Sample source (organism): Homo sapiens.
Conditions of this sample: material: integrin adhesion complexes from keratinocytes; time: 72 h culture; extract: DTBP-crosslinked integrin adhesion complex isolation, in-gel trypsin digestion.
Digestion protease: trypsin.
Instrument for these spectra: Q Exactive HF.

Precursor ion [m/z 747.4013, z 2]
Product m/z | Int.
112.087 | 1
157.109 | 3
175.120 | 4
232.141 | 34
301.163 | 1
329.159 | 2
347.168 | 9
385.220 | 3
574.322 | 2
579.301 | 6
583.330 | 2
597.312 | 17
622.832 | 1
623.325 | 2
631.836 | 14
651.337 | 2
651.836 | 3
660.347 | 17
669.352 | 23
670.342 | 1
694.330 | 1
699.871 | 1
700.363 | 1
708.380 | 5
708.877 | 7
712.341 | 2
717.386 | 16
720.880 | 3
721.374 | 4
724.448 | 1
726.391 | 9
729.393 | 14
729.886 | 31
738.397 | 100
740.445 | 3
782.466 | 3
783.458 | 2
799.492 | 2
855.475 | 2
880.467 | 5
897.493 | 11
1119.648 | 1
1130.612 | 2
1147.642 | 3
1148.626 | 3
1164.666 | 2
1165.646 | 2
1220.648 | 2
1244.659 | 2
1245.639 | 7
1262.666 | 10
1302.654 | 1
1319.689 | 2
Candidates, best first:
1) RVEQIRDHIN(+0.98)GR (very strong)
Mods: deamidation on N10
Theoretical neutral mass: 1492.7859 Da
Protein's organism: Homo sapiens
Stretches of unproven order: V2-E3, Q4-R6, H8-I9
Labelled peaks:
y1 +R: 175.120
y2 +G: 232.141
y3 +N(+0.98): 347.168
y5 +HI: 597.312
y6 +D: 712.341
y11^2: 669.352
b3 +RVE: 385.220
b6 +QIR: 782.466
b7 +D: 897.493
b9 +HI: 1147.642
b9^2: 574.322
b10 +N(+0.98): 1262.666
b10^2: 631.836
b11 +G: 1319.689
b11^2: 660.347
y1-18: 157.109
y3-18: 329.159
y6-18: 694.330
b7-17: 880.467
b9-17: 1130.612
b10-18: 1244.659
b10-17: 1245.639
b10-18^2: 622.832
b10-17^2: 623.325
b11-17: 1302.654
b11-18^2: 651.337
b11-17^2: 651.836
a9: 1119.648
precursor-18^2: 738.397
Imm-R-17: 112.087